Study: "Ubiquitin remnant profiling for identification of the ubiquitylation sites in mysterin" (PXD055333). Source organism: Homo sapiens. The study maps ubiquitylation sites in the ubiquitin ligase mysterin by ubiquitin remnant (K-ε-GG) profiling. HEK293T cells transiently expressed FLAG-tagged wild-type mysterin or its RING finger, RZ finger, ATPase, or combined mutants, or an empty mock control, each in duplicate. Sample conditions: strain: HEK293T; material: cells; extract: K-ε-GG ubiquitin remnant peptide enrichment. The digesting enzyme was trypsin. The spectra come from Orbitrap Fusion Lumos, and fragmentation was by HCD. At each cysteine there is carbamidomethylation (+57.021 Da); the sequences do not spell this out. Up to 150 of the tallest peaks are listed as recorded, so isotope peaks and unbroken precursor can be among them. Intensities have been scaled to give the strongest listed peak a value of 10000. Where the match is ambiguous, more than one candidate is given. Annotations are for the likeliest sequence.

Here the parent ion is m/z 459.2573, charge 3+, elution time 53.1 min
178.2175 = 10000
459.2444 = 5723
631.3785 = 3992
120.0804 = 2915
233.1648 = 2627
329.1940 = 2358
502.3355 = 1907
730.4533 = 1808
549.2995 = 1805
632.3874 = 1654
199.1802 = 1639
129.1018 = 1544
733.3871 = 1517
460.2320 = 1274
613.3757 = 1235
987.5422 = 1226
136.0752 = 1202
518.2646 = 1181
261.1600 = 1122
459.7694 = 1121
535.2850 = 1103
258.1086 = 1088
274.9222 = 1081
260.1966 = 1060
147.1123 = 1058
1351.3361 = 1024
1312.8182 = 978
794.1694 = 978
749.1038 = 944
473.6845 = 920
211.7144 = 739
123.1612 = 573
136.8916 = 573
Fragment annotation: 120.0804 = imm(F); 129.1018 = y1-18; 147.1123 = y1; 233.1648 = a2; 258.1086 = internal QE; 260.1966 = y2; 261.1600 = b2; 502.3355 = y3; 518.2646 = b4; 549.2995 = y8-18(2+); 613.3757 = y4-18; 631.3785 = y4; 632.3874 = y4 13C; 730.4533 = y5; 987.5422 = y7
Hits:
  IFQEQVEK(+114.04)LK | very strong, 99%
Mods: a diglycine remnant of ubiquitin on K8 | Formula: C62H102N16O19 | Precursor error: -0.5 ppm | Intensity explained: 44% | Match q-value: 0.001 | Order not fixed by the main ion series: I1-F2